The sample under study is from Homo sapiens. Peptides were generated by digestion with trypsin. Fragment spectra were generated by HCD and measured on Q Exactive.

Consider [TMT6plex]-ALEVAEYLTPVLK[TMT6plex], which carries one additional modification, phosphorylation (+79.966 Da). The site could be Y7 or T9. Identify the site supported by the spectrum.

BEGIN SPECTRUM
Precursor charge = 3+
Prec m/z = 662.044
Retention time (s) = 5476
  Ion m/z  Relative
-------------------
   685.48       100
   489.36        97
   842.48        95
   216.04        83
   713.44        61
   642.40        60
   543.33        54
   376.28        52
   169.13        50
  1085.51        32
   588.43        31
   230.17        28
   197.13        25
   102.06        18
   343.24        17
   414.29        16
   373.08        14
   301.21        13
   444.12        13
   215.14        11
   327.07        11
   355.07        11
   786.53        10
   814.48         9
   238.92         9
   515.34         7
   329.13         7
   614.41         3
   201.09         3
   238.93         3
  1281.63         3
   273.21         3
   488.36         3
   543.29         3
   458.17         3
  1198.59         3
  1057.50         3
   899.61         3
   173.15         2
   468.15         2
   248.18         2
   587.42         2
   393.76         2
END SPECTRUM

Modification site Y7, peptide [TMT6plex]-ALEVAEY[Phospho]LTPVLK[TMT6plex]. When tested against y5 at 786.53, b7 at 1085.51 and b8 at 1198.59, the placement at Y7 holds and the placement at T9 does not.

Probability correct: 99%
Fragment matches:
y1 376.28
y2 489.36
y3 588.43
y4 685.48
y4^2 343.24
y5 786.53
y5^2 393.76
y6 899.61
b1 301.21
b2 414.29
b3 543.33
b4 642.40
b5 713.44
b6 842.48
b7 1085.51
b8 1198.59
b9-18 1281.63
a1 273.21
a3 515.34
a4 614.41
a6 814.48
internal PV-28 169.13
internal PV 197.13
internal AE 201.09
internal LT 215.14
internal EY[Phospho]-18 355.07
internal EY[Phospho] 373.08
internal AEY[Phospho] 444.12
internal Y[Phospho]LT 458.17
imm E 102.06
imm Y(ph) 216.04
cleaved tag 230.17